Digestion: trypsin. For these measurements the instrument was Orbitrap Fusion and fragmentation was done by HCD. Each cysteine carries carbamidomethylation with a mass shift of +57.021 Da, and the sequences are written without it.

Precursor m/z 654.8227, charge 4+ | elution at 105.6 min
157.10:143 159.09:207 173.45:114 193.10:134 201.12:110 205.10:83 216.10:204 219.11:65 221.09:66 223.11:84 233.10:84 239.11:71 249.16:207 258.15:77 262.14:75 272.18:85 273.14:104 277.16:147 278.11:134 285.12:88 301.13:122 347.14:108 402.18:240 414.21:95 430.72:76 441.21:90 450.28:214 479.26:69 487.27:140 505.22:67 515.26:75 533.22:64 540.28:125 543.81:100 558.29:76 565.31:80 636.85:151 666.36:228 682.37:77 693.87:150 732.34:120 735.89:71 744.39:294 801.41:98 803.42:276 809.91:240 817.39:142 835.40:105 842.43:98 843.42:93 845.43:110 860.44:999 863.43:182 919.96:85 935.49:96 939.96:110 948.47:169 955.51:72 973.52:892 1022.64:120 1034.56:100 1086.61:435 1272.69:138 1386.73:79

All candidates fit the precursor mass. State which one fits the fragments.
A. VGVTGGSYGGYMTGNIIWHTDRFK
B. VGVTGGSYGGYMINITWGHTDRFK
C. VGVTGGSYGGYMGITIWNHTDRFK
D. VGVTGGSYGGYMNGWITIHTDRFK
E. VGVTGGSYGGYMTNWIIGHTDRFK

(E)
The number of matched b and y ions is 14 for A, 14 for B, 12 for C, 12 for D and 22 for E.

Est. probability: 0.99
Peak assignments: y3 450.28, y4 565.31, y5 666.36, y6 803.42, y7 860.44, y7++ 430.72, y8 973.52, y8++ 487.27, y9 1086.61, y9++ 543.81, y10 1272.69, y10++ 636.85, y11 1386.73, y11++ 693.87, y12++ 744.39, y13++ 809.91, y13+++ 540.28, y15++ 919.96, y16++ 948.47, b2 157.10, b7 558.29, b10 835.40, y2-NH3 277.16, y7-H2O 842.43, y7-NH3 843.42, y8-H2O 955.51, y12-NH3++ 735.89, y13-NH3++ 801.41, y16-NH3++ 939.96, b10-H2O 817.39, internal YG-CO 193.10, internal VT 201.12, internal MT-CO 205.10, internal TN 216.10, internal YG 221.09, internal MT 233.10, internal HT 239.11, internal GVT 258.15, internal NW-CO 273.14, internal YGG 278.11, internal NW 301.13, internal MTN 347.14, internal TNW 402.18, internal NWI 414.21, internal TNWI 515.26, internal MTNW 533.22, immonium W 159.09